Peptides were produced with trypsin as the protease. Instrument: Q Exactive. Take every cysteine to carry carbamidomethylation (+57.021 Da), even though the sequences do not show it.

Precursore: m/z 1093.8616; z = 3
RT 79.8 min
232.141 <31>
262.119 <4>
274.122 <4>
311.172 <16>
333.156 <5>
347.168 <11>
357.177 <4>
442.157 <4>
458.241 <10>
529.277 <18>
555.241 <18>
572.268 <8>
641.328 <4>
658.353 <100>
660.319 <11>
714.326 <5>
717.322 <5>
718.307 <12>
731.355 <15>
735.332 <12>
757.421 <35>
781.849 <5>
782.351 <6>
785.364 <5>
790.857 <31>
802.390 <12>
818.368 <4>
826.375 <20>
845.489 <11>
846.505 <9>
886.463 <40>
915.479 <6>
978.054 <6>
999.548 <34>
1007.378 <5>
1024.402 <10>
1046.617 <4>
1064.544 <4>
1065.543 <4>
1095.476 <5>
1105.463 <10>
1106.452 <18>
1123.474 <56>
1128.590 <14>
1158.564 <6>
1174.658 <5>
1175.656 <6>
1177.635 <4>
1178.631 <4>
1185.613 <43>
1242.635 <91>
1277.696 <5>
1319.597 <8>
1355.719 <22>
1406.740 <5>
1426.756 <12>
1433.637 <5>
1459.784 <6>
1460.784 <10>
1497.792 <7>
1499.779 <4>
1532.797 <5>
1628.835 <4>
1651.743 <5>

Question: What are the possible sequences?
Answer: QESNLYCEVPVNFAMAALGGEIEVPTLDGR, near certain, 99%

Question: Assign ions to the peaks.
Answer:
mz,ion
658.353,y6
1242.635,y12
1123.474,b9
1185.613,y11
886.463,y8
757.421,y7
999.548,y9
232.141,y2
1355.719,y13
529.277,internal PVNFA
1106.452,b9-NH3
555.241,b5-NH3
311.172,internal PVN
1128.590,y10
1426.756,y14
718.307,b6-NH3
735.332,b6
347.168,y3
660.319,internal PVNFAM
458.241,internal PVNF
1105.463,b9-H2O
1024.402,b8
1319.597,b11
572.268,b5
1497.792,y15
1433.637,b12
1007.378,b8-NH3
333.156,internal NFA
717.322,b6-H2O
1651.743,b14
1095.476,a9
357.177,internal LGGE
274.122,internal AMA
1628.835,y16
641.328,y6-NH3
262.119,internal NF
442.157,b4-NH3
Further peaks fit a co-eluting peptide: IISGGEGHDVVLVEVGGTVGDIESLPFLEAIR, 3+, precursor 1093.25. Ions: y7 845.489, b11 1064.544, y10 1174.658, b12 1177.635, y13 1459.784